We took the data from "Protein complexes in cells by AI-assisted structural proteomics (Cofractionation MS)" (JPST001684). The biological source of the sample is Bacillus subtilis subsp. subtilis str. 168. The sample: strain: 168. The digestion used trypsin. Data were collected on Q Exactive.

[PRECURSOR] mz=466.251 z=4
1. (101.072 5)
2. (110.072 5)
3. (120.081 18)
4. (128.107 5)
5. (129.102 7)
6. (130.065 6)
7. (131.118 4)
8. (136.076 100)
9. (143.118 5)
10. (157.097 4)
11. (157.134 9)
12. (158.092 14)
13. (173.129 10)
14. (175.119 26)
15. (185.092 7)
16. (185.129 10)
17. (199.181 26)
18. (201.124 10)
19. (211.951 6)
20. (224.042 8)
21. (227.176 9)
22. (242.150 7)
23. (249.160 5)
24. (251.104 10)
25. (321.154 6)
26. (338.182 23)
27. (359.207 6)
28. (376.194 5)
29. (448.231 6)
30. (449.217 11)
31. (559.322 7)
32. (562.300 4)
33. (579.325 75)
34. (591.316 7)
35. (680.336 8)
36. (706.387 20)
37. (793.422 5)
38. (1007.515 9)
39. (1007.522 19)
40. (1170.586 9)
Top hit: LADKHDIVDYILQYR, 99%
Mods: none | Elemental formula: C85H132N22O25 | Calculated mass: 1860.9734 Da | Backbone bonds with an ion: 8 of 14 | Protein match: DNA polymerase I (polA, O34996) | Organism: Bacillus subtilis | Neutral mass: 1860.975 Da | Order not fixed by the main ion series: L1-A2, D3-D6, V8-D9, L12-Q13
Ions assigned: immonium Y at 136.076, y4 at 579.325, IL-CO internal at 199.181, y1 at 175.119, y2 at 338.182, y1-NH3 at 158.092, y3-NH3 at 449.217, b2 at 185.129, a2 at 157.134, IL internal at 227.176, b10 at 1170.586, b9 at 1007.515, b6 at 680.336, LQ internal at 242.150, y3-H2O at 448.231, y2-NH3 at 321.154, b7 at 793.422, immonium H at 110.072, immonium Q at 101.072, y4-NH3 at 562.300